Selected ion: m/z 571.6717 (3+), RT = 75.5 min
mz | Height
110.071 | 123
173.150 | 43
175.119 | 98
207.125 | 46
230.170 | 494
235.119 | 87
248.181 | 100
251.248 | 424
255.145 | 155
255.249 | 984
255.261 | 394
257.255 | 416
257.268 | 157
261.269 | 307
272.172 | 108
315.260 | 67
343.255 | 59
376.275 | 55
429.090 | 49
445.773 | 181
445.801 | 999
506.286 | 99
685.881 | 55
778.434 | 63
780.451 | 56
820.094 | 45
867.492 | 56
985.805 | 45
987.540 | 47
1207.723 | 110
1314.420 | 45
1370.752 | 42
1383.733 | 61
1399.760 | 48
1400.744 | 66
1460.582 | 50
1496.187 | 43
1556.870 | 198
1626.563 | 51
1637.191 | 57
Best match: [TMT6plex]-IGYTWK[TMT6plex]PHPR, probability 90%
PTMs: a TMT 6/10/11-plex tag on the N-terminus and a TMT 6/10/11-plex tag on K6; Elemental formula: C76[13C]8H127N19[15N]2O17; Error: +0.3 ppm; Matched intensity: 21%; Backbone bonds with an ion: 4 of 9; Source protein: Medium-chain acyl-CoA ligase ACSF2, mitochondrial (A0A3Q2E2I4); Organism: Cyprinodon variegatus; Residues whose order the peaks leave open: G2-K6, P7-H8
Fragment ions:
110.07,imm. H
175.12,y1
230.17,intact tag
255.15,y2-NH3
272.17,y2
315.26,a1
343.26,b1
506.29,y4
685.88,y9++
1207.72,b6
1370.75,y9

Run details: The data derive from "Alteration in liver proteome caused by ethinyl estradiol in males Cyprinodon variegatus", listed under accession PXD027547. Material from Cyprinodon variegatus was analysed. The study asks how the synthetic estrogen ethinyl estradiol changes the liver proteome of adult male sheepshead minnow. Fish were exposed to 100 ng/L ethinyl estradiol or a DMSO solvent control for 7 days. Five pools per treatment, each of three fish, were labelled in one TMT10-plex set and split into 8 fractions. The sample: run type: fraction series; material: liver; sex: male; TMT mix: 5 ethinyl estradiol 100 ng/L pools and 5 solvent control (DMSO) pools; time: 7 days exposure. Protein cleavage by trypsin. Acquisition was done on LTQ Orbitrap Elite.